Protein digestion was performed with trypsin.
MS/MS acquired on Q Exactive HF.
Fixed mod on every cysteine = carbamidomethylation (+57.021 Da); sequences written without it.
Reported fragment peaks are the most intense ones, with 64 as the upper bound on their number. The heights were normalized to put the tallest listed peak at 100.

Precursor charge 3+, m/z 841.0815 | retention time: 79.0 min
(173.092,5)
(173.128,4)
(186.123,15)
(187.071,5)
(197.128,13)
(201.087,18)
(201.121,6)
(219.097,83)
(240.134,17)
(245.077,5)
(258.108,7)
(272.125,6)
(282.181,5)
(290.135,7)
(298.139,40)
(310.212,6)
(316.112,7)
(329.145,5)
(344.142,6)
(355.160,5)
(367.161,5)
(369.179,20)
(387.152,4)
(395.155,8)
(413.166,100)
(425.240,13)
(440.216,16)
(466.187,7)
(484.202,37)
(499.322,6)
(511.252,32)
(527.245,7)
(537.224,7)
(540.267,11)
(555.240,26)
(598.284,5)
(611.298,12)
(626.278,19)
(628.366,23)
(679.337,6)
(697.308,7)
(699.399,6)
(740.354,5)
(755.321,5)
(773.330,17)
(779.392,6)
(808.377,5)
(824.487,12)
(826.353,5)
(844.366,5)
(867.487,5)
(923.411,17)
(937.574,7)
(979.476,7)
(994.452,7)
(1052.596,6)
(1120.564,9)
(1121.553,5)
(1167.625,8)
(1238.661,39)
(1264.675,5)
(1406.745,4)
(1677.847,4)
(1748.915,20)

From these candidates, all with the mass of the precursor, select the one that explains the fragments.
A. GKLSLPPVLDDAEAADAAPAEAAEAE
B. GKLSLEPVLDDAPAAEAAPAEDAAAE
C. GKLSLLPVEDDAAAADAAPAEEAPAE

Answer B: GKLSLEPVLDDAPAAEAAPAEDAAAE.

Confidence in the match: 99%
Interpreted peaks:
186.12 → b2
201.09 → y2-H2O
219.10 → y2
240.13 → int. APA
258.11 → int. DAA
272.13 → y3-H2O
282.18 → b3-NH3
290.14 → y3
298.14 → int. PAE
310.21 → int. PVL
316.11 → int. AED
329.15 → int. DAAA
344.14 → int. LDD
355.16 → int. DAPA
369.18 → int. PAAE
387.15 → int. AEDA
413.17 → int. PAED
425.24 → int. PVLD
440.22 → int. PAAEA
484.20 → int. PAEDA
499.32 → b5
511.25 → int. PAAEAA
540.27 → int. PVLDD
555.24 → int. PAEDAA
611.30 → int. PVLDDA
628.37 → b6
755.32 → y8-H2O
773.33 → y8
824.49 → b8
826.35 → y9-H2O
844.37 → y9
937.57 → b9
1052.60 → b10
1167.63 → b11
1238.66 → b12
1406.75 → b14
1748.92 → b18